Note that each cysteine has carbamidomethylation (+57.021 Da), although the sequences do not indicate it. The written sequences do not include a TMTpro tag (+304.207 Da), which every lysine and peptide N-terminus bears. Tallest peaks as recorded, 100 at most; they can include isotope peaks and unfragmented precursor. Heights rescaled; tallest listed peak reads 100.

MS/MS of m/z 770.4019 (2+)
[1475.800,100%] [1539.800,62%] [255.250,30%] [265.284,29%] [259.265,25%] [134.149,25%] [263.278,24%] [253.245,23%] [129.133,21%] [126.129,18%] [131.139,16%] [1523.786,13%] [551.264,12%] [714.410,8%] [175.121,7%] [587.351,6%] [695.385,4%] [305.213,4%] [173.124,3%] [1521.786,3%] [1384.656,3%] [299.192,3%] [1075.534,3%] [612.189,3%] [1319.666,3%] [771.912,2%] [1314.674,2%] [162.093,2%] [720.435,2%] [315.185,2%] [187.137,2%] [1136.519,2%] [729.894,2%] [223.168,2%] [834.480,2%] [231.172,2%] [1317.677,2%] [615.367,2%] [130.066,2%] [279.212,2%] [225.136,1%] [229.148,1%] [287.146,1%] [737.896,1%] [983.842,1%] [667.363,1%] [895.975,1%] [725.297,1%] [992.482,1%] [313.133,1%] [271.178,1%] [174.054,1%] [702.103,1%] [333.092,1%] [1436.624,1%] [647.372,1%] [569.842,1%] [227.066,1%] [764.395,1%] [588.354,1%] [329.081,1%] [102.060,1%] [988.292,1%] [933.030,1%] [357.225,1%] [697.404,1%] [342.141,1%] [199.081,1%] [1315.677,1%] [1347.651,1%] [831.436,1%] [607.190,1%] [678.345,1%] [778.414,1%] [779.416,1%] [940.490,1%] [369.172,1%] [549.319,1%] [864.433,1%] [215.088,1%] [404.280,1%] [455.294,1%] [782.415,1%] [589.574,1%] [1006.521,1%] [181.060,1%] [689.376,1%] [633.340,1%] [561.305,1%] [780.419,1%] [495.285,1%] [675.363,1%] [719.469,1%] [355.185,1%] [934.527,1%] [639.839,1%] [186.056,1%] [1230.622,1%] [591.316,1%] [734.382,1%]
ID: VNEDTM[Oxidation]ELIR
Probability correct: 0.90
Modified residues: oxidation on M6 | Monoisotopic mass: 1538.7935 Da | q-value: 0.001 | Precursor neutral mass: 1538.789 Da | Residues the ladder does not order: N2-E3, T5-I9
Annotated peaks: {"126.129": "tag reporter", "129.133": "tag reporter", "131.139": "tag reporter", "134.149": "tag reporter", "175.121": "y1+", "271.178": "y2-NH3+", "305.213": "intact tag", "404.280": "b1+", "647.372": "b3+", "714.410": "y6-CH4SO+", "778.414": "y6+", "779.416": "y6+ iso1", "780.419": "y6+ iso2", "992.482": "b6-H2O+", "1136.519": "y9+", "1539.800": "parent+"}

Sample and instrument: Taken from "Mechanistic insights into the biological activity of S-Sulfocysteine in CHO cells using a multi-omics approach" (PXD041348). This one is from Cricetulus griseus. Sample details: run type: fraction series; strain: CHO-K1 GS; material: cells; extract: tryptic peptides, high pH reversed-phase fraction; fraction: fraction 1. Digestion: trypsin. Acquired on timsTOF Pro.